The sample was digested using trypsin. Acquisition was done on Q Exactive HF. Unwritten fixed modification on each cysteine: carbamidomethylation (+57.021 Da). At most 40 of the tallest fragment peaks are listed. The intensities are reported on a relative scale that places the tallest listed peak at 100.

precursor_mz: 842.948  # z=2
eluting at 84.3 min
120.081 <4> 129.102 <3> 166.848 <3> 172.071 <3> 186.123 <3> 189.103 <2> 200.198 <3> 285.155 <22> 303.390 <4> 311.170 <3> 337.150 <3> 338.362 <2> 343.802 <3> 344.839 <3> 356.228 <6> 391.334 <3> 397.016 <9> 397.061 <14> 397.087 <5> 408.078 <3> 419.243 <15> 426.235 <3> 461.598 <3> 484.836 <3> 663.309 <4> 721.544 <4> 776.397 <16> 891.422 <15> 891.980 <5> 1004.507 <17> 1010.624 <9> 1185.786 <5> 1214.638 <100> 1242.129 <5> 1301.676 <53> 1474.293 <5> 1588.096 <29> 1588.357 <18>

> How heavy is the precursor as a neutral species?
Neutral mass: 1683.881 Da; formula: (m/z − 1.00728) × 2.

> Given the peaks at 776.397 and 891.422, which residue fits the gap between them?
They sit 115.025 apart, and that matches aspartate (D) (residue mass 115.027).

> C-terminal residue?
R (arginine).

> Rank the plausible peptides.
#1 LGNVSPLLDIEDLMR	99%

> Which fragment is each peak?
172.071 GN internal
285.155 b3
419.243 y3
663.309 y5
776.397 y6
891.422 y7
1004.507 y8
1214.638 y10
1301.676 y11